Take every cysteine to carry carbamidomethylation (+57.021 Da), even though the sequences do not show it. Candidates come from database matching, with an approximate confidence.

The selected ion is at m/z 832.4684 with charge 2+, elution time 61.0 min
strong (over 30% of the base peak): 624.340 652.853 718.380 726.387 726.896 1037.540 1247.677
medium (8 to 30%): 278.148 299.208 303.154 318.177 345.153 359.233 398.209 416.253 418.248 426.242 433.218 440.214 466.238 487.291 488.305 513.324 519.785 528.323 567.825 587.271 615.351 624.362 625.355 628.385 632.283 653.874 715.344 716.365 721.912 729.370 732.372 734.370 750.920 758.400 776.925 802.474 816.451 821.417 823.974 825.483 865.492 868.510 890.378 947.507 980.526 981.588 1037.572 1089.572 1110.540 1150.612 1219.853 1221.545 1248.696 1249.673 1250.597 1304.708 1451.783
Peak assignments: 416.25 (y3 +QLR), 487.29 (y4 +A), 624.36 (y5 +H), 865.49 (y7 +QL), 980.53 (y8 +D), 1037.54 (y9 +G), 1150.61 (y10 +L), 1247.68 (y11 +P), 624.34 (y11(2+)), 1304.71 (y12 +G), 652.85 (y12(2+)), 1451.78 (y13 +F), 726.39 (y13(2+)), 1248.70 (b12), 615.35 (y11-18(2+)), 726.90 (y13(2+) M+1)
Peptide: LVFGPLGDQLHAQLR [almost certain]
Precursor mass error: +1.0 ppm; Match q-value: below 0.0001; Species: Homo sapiens; Precursor neutral mass: 1662.922 Da

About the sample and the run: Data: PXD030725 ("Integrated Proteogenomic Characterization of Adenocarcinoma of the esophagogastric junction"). Organism of origin: Homo sapiens. Sample conditions: material: esophagogastric junction tissue. For digestion, trypsin was used. What were the spectra measured on? autoflex.